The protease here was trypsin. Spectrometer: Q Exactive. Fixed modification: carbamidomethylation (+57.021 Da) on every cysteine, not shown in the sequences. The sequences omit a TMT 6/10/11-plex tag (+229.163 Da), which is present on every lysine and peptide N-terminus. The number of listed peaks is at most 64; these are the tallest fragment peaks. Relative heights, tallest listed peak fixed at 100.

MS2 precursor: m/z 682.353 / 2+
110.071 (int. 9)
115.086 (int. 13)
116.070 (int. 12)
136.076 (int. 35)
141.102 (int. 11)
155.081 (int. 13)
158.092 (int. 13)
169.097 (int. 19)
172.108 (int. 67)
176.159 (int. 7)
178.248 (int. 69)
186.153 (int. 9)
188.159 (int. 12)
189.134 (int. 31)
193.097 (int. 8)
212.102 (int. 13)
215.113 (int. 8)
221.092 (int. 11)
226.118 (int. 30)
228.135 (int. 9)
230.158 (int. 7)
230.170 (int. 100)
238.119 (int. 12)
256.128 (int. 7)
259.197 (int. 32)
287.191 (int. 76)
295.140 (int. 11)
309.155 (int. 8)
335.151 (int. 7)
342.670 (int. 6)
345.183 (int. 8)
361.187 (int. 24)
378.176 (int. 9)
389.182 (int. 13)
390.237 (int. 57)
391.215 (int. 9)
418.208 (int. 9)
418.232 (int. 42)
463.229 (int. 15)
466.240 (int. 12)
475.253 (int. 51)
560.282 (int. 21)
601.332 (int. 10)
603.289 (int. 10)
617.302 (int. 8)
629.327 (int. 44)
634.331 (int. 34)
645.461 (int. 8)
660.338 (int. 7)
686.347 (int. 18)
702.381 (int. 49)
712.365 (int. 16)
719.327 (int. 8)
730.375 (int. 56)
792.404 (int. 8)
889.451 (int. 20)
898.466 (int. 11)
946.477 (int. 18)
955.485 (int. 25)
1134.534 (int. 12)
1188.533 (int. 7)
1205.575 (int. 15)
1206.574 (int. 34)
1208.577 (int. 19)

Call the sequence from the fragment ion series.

Neutral mass 1362.691 Da (precursor m/z 682.353, 2+).

The y ladder begins at 19.018 (water plus a proton) and is read from the C-terminus:
y(n) 189.134: +170.116 = a gap (could be A + V, or G + L/I, in either order)
y(n) 466.240: +277.106 = a gap (could be N + Y, in either order)
y(n) 634.331: +168.091 = a gap (could be A + P, in either order)
y(n) 792.404: +158.073 = a gap (could be A + S, or G + T, in either order)
y(n) 889.451: +97.047 = P
y(n) 946.477: +57.026 = G
Going from the last y ion to the whole peptide (MH+): 417.22 = a gap (could be G + M, after taking off the terminal +229.16, in either order)

b ladder from the N-terminus, baseline proton = 1.007:
b1 287.191: +286.184 = G with the terminal +229.16
b2 418.232: +131.041 = M
b3 475.253: +57.021 = G
b5 629.327: +154.074 = a gap (could be G + P, in either order)
b6 730.375: +101.048 = T
b8 898.466: +168.091 = a gap (could be A + P, in either order)
b9 955.485: +57.019 = G
Spacing between the final b ion and MH+ minus water: 390.20 = an unresolved gap

From b 629.327, y 792.404 and the neutral mass: 57.03 = G
From b 955.485, y 189.134 and the neutral mass: 220.09 = a gap (could be G + Y, in either order)

What the steps support is GMGPGT(168.091 Da)G(220.09 Da)(170.116 Da); they leave the rest open.

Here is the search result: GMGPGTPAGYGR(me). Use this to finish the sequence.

- PA: calculated 168.090, observed 168.091
- YG: calculated 220.085, observed 220.09
- R(me): calculated 170.117, observed 170.116
Total: 1362.692 Da calculated, 1362.691 Da from the precursor.

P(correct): 90%
Assignments:
136.076 Y immonium
141.102 int(PA-CO)
155.081 int(GP)
169.097 int(PA)
172.108 y1-NH3
189.134 y1
193.097 int(GY-CO)
212.102 int(GPG)
221.092 int(GY)
226.118 int(PAG)
230.170 cleaved tag
238.119 int(PGT-H2O)
256.128 int(PGT)
259.197 a1
287.191 b1
309.155 y6-NH3 2+
389.182 int(PAGY)
390.237 a2
418.232 b2
466.240 y4
475.253 b3
601.332 a5
617.302 y6-NH3
629.327 b5
634.331 y6
702.381 a6
712.365 b6-H2O
730.375 b6
792.404 y8
889.451 y9
898.466 b8
946.477 y10
955.485 b9